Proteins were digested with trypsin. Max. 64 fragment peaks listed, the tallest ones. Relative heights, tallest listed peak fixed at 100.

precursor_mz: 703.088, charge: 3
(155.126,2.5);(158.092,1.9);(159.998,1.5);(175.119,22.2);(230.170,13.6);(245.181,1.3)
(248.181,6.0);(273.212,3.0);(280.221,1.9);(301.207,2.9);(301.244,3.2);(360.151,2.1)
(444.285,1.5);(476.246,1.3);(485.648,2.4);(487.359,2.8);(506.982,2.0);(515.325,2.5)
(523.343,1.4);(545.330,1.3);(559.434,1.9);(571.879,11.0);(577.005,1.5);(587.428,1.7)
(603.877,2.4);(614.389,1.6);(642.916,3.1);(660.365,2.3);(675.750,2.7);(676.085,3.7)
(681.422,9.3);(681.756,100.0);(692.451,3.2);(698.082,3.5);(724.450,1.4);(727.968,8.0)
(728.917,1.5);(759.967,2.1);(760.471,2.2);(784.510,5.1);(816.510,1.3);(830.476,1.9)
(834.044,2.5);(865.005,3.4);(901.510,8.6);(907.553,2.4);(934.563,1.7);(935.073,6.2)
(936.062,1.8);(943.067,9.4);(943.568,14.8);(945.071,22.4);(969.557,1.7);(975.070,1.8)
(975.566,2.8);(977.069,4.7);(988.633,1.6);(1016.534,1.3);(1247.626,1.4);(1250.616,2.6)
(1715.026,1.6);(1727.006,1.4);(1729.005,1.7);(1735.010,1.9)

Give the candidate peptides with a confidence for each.
[TMT6plex]-K[TMT6plex]M[Oxidation]K[TMT6plex]DAAVAIVSDR
How sure: high

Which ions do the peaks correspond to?
175.12 [y(1)], 476.25 [y(4)], 660.37 [y(6)], 830.48 [y(8)], 901.51 [y(9)], 1016.53 [y(10)], 587.43 [b(1)], 603.88 [b(4)++], 724.45 [b(7)++], 759.97 [b(8)++], 816.51 [b(9)++], 158.09 [y(1)-NH3], 360.15 [y(3)-NH3], 559.43 [a(1)], 681.76 [precursor-CH4SO+++], 230.17 [tag ion], 760.47 [b(8)++ isotope]

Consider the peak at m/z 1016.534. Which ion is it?
Peak at m/z 1016.534, assigned y(10): the last 10 residues (DAAVAIVSDR), charge 1+.

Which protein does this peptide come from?
C-phycocyanin beta subunit (cpcB1, P06539), residues 134 to 146 (other genes whose proteins hold it: 1).